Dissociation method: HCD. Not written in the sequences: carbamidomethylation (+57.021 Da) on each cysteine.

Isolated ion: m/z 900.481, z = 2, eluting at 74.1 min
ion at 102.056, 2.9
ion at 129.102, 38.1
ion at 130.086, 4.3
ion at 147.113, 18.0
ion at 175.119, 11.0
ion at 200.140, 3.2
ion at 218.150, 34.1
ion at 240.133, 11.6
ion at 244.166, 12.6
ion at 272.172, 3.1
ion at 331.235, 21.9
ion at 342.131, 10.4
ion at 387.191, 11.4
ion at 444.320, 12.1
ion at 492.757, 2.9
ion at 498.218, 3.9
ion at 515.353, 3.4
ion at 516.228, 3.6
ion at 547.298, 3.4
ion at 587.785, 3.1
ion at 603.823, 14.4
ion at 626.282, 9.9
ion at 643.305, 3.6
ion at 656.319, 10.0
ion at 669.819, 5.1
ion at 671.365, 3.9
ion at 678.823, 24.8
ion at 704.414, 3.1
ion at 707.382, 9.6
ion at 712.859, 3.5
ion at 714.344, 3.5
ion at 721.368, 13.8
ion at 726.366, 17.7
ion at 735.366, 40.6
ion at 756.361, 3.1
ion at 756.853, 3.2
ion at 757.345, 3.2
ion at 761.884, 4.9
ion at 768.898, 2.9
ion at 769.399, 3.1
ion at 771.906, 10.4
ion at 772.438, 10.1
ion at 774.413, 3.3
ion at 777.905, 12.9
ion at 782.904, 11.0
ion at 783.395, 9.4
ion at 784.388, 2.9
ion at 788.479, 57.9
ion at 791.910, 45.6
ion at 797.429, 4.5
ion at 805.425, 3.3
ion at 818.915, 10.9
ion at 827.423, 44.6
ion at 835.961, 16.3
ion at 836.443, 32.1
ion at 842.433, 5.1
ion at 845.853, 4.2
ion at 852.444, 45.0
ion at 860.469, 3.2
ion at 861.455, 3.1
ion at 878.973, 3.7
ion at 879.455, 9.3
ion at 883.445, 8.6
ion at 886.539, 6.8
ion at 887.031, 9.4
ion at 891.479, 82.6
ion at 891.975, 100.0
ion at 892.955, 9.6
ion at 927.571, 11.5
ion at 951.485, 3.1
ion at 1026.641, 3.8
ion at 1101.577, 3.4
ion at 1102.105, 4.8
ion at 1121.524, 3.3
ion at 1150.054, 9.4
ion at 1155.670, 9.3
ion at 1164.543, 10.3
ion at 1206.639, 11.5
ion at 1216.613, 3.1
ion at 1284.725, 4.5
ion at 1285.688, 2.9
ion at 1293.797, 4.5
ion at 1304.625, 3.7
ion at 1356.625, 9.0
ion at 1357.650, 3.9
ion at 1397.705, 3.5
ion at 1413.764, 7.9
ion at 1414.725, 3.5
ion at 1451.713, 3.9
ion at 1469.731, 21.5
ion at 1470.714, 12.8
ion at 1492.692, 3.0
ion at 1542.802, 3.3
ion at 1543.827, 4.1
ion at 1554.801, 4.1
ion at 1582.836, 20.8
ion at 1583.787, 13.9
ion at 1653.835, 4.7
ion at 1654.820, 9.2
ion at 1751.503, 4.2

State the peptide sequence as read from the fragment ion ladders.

Precursor neutral mass is 1798.947 Da (m/z 900.481, charge state 2+).

y series, C-terminal end first, starting from the mass of water plus a proton (19.018):
y1 147.113: +128.095 = K
y2 218.150: +71.037 = A
y3 331.235: +113.085 = L/I
y4 444.320: +113.085 = L/I
y5 515.353: +71.033 = A
y ion 927.571: +412.218 = residues not identified by this step
y ion 1026.641: +99.070 = V
y ion 1155.670: +129.029 = E
y ion 1284.725: +129.055 = E
y ion 1413.764: +129.039 = E
y ion 1542.802: +129.038 = E
Difference between MH+ and the last y ion: 257.15 = a gap that may be E + K, or R + T (this step gives no order)

With a proton (1.007) as the starting point, the b ladder from the N-terminus reads:
b ion 387.191: +386.184 = residues not identified by this step
b ion 516.228: +129.037 = E
b ion 1356.625: +840.397 = residues not identified by this step
b ion 1653.835: +297.210 = residues not identified by this step
MH+ - H2O - last b ion: 128.11 = K

Reading, N- to C-terminus: [gap 257.15]EEEEV[gap 412.218]ALLAK (unresolved stretches are given as masses). L stands for leucine or isoleucine, which have the same mass.

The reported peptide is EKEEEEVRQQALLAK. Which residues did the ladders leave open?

257.15 Da is EK, whose residues add up to 257.138.
412.218 Da is RQQ, whose residues add up to 412.218.
Total: 1798.942 Da calculated, 1798.947 Da from the precursor.

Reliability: 0.99
Ions assigned: y1 = 147.113 | y2 = 218.150 | y3 = 331.235 | y4 = 444.320 | y5 = 515.353 | y8 = 927.571 | y9 = 1026.641 | y10 = 1155.670 | y11 = 1284.725 | y12 = 1413.764 | y12++ = 707.382 | y13 = 1542.802 | y13++ = 771.906 | y14++ = 835.961 | b3 = 387.191 | b4 = 516.228 | b10++ = 643.305 | b11 = 1356.625 | b11++ = 678.823 | b12 = 1469.731 | b12++ = 735.366 | b13 = 1582.836 | b13++ = 791.910 | b14 = 1653.835 | b14++ = 827.423 | y1-H2O = 129.102 | y1-NH3 = 130.086 | y2-H2O = 200.140 | b2-H2O = 240.133 | b4-H2O = 498.218 | b11-H2O++ = 669.819 | b12-H2O = 1451.713 | b12-H2O++ = 726.366 | b13-H2O++ = 782.904 | b13-NH3++ = 783.395 | b14-NH3++ = 818.915 | a1 = 102.056 | a13 = 1554.801 | p-H2O++ = 891.479 | p-NH3++ = 891.975